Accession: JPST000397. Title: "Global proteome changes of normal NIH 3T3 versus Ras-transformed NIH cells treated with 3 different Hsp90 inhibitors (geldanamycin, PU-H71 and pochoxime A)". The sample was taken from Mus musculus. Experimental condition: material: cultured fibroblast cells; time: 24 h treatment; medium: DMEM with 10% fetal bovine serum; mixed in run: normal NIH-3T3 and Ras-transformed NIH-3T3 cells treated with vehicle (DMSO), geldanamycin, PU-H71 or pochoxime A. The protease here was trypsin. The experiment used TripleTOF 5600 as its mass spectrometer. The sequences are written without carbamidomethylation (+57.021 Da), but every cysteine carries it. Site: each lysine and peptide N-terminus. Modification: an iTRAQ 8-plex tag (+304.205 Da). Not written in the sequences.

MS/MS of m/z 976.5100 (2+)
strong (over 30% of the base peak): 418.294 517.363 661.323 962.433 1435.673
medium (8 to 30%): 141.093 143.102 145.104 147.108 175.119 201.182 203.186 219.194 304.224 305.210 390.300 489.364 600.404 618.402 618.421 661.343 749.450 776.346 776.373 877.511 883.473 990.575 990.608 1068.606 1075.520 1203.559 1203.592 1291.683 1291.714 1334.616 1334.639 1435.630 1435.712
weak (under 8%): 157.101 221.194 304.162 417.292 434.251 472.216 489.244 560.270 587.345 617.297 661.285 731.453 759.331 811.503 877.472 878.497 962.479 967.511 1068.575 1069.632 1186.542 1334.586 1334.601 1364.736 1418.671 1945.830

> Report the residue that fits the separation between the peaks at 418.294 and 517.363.
Gap 99.069: valine (V), residue mass 99.068.

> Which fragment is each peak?
mz,ion
175.119,y1
304.162,y2
305.210,cleaved tag
390.300,a1
418.294,b1
472.216,y4-NH3
489.244,y4
489.364,a2
517.363,b2
560.270,y5
600.404,b3-H2O
618.421,b3
661.323,y6
731.453,b4-H2O
749.450,b4
759.331,y7-NH3
776.346,y7
877.511,b5
962.433,y8
967.511,precursor-H2O 2+
990.608,b6
1075.520,y9
1186.542,y10-NH3
1203.592,y10
1291.714,b8
1334.616,y11
1435.673,y12

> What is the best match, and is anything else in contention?
  LVTMQIWDTAGQER	99%

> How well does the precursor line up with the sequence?
m/z calculated: 976.5143. Resulting error: -4.4 ppm.

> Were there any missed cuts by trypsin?
No missed cleavages.

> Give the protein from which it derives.
Ras-related protein Rab-7a (Rab7a, P51150), residues 56 to 69.